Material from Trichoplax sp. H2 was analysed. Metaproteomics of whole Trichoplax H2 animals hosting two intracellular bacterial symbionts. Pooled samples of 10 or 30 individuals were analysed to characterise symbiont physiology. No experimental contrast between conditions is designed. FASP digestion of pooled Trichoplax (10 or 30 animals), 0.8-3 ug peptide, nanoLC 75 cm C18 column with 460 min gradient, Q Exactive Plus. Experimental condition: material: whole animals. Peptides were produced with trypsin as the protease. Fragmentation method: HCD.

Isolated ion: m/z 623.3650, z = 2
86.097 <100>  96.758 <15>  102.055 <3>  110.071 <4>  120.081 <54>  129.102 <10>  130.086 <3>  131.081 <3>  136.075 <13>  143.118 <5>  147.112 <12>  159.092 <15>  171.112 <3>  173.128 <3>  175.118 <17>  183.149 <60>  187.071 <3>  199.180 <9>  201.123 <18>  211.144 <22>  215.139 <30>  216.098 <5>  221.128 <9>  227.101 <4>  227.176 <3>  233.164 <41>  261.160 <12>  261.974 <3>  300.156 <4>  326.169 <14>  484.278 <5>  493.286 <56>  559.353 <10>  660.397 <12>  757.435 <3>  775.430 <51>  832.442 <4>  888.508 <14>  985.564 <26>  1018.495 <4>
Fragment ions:
- 86.10: imm. L/I
- 183.15: internal-PI-CO
- 493.29: y9++
- 120.08: imm. F
- 775.43: y7+
- 233.16: a2+
- 985.56: y9+
- 211.14: internal-PI
- 175.12: y1+
- 326.17: internal-PID
- 888.51: y8+
- 660.40: y6+
- 261.16: b2+
- 559.35: y5+
- 484.28: y9-H2O++
Ranked matches:
1. LFPIDTSVVVR (99%)
Modified residues: none
Monoisotopic mass: 1244.7129 Da
Mass error: +2.1 ppm
Bonds covered: 6 of 10
Measured neutral mass: 1244.715 Da
Residues the ladder does not order: L1-F2, S7-V10